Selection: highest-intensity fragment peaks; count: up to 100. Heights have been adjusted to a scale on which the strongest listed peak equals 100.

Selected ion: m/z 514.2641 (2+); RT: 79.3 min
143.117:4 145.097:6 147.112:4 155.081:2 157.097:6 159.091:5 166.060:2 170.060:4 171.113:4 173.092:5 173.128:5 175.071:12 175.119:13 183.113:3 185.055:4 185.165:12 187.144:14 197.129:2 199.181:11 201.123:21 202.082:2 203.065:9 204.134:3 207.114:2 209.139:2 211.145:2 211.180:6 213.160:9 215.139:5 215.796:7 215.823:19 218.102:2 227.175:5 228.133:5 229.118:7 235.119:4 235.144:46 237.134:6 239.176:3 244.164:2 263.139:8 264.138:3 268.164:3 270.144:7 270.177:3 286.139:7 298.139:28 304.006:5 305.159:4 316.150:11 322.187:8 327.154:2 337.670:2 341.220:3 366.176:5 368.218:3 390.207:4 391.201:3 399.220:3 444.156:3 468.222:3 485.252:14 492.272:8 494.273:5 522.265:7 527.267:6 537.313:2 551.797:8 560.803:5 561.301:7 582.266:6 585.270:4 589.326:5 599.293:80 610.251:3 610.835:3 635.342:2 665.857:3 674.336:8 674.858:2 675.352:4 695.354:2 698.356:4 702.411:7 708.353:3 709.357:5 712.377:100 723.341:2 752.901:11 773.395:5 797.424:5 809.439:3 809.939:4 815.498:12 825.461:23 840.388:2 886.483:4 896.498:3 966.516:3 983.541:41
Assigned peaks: y5 = 712.377; y4 = 599.293; b3-H2O = 298.139; y6 = 825.461; y3 = 485.252; y1 = 175.119; a2 = 175.071; b3 = 316.150; b2 = 203.065; y2 = 322.187; y4-NH3 = 582.266; y2-NH3 = 305.159; b2-H2O = 185.055; int(IIN) = 341.220; y3-NH3 = 468.222; y5-NH3 = 695.354
Peptide call: DSIINYFR
Estimated confidence: 99%
Runners-up: none
Modified residues: none | Monoisotopic mass: 1026.5134 Da | Mass error: +0.2 ppm | Protein match: Peroxisomal carnitine O-octanoyltransferase (CROT, O19094) | Neutral mass: 1026.514 Da
Further peaks fit a co-eluting peptide: YVATLGVEVHPLVFHTNR (4+, m/z 513.78): b2 = 263.139; y3 = 390.207; y4 = 527.267; y5 = 674.336; y7 = 886.483; y8 = 983.541

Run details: Sample source (organism): Bos taurus. Conditions of this sample: material: testes parenchyma. Proteins were proteolysed with trypsin. Which instrument and fragmentation? Q Exactive and HCD.